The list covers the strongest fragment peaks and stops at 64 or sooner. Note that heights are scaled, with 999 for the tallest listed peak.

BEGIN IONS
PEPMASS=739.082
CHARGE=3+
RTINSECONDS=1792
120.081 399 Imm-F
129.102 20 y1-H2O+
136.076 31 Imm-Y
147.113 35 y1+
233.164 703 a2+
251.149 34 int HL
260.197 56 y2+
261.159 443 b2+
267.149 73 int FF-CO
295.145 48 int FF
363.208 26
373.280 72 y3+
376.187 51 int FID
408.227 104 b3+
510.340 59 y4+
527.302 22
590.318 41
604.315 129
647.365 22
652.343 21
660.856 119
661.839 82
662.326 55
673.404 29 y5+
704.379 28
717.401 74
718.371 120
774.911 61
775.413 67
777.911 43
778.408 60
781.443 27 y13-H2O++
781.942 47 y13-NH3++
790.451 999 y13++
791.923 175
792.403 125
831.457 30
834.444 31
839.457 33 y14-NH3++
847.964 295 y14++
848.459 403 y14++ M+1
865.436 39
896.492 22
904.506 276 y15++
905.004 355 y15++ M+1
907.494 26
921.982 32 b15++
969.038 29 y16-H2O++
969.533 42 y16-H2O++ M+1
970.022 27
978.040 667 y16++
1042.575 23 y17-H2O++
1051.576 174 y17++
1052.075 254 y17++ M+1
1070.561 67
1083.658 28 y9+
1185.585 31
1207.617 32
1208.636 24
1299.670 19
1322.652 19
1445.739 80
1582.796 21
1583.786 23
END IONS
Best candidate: IFFIDPNERPVTLYHLLK
Est. probability: 99%
Mods: none; Bond coverage: 11 of 17; Species: Homo sapiens; Measured neutral mass: 2214.224 Da; Stretches of unproven order: P6-R9, P10-L13

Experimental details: The analysed material came from Homo sapiens. Conditions of this sample: run type: fraction series; strain: HEK293; material: cells; fraction: 15. The proteins had been digested by trypsin. Fragmentation method: HCD.